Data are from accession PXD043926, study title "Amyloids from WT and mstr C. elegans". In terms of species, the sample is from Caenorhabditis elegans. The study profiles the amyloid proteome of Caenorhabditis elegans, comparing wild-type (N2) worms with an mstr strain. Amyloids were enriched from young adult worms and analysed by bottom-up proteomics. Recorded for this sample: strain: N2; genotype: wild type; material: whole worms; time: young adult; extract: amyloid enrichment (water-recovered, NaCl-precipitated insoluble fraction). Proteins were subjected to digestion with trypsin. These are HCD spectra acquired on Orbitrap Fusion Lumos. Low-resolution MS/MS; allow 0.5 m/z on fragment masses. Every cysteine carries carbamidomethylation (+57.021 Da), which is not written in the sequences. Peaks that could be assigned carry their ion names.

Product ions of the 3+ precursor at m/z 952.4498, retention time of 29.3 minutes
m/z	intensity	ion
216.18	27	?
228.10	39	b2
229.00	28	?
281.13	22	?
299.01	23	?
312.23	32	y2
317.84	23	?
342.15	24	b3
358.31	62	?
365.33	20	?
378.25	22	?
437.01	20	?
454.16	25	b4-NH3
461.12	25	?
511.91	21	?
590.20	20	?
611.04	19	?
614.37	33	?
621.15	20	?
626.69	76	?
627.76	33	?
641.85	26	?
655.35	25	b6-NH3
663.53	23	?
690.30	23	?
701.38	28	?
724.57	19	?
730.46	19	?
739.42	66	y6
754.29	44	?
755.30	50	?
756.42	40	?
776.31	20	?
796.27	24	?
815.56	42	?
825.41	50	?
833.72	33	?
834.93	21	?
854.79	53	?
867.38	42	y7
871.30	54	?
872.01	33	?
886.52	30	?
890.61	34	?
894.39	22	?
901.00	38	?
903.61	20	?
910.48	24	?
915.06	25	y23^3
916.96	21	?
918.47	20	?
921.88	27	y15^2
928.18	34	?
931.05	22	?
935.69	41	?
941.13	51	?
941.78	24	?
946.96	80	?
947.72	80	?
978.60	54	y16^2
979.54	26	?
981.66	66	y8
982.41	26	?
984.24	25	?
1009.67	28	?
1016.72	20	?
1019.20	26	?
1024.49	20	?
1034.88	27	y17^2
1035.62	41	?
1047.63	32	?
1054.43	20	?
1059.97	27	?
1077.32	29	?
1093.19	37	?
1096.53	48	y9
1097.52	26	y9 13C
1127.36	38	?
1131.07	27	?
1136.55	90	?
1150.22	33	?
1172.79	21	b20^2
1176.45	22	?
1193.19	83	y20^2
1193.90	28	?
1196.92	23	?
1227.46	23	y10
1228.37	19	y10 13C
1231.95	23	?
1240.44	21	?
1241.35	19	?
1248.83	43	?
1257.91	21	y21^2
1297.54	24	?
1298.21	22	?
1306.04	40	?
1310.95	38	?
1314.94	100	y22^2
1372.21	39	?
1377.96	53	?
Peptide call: LNNENSDLNRSLEEMDNQLNSLHR - almost certain, 99%
Modified residues: none; Calculated mass: 2854.3264 Da; Precursor error: +0.4 ppm; Matched intensity: 24%; Bonds covered: 14 of 23; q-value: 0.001; Source protein: Myosin-3 (myo-3, P12844); Species: Caenorhabditis elegans; Order not shown by the fragments: N5-D7, R10-E14, L19-N20, S21-L22, H23-R24